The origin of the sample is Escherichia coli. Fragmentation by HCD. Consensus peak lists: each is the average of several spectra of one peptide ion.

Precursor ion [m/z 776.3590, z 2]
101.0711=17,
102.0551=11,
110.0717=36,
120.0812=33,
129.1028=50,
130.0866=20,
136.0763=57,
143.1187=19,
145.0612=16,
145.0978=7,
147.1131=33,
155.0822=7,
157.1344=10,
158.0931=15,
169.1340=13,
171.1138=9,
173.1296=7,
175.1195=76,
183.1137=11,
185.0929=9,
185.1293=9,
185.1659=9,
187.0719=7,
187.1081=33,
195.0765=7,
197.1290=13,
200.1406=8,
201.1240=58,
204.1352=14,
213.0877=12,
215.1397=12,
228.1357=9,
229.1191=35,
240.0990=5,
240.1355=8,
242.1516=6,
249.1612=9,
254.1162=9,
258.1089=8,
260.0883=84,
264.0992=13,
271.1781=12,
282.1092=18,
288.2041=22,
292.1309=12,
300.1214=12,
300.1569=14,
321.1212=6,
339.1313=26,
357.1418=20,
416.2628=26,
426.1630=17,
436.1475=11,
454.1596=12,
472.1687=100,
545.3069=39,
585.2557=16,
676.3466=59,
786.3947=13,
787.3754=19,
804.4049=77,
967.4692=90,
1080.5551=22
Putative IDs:
1) Q[Gln->pyro-Glu]TSGDLYQMEQIR [99%]
PTMs: cyclisation to pyroglutamate on Q1; Monoisotopic mass: 1550.7035 Da
Peak annotations: 101.0711 (imm Q) | 102.0551 (imm E) | 136.0763 (imm Y) | 145.0612 (internal-SG) | 158.0931 (y1-NH3) | 175.1195 (y1) | 185.0929 (a2) | 195.0765 (b2-H2O) | 201.1240 (internal-DL-CO) | 213.0877 (b2) | 229.1191 (internal-DL) | 240.0990 (internal-EQ-H2O) | 242.1516 (internal-QI) | 258.1089 (internal-EQ) | 260.0883 (internal-SGD) | 271.1781 (y2-NH3) | 282.1092 (b3-H2O) | 288.2041 (y2) | 292.1309 (internal-YQ) | 300.1214 (b3) | 339.1313 (b4-H2O) | 357.1418 (b4) | 416.2628 (y3) | 454.1596 (b5-H2O) | 472.1687 (b5) | 545.3069 (y4) | 585.2557 (b6) | 676.3466 (y5) | 786.3947 (y6-H2O) | 787.3754 (y6-NH3) | 804.4049 (y6) | 967.4692 (y7) | 1080.5551 (y8)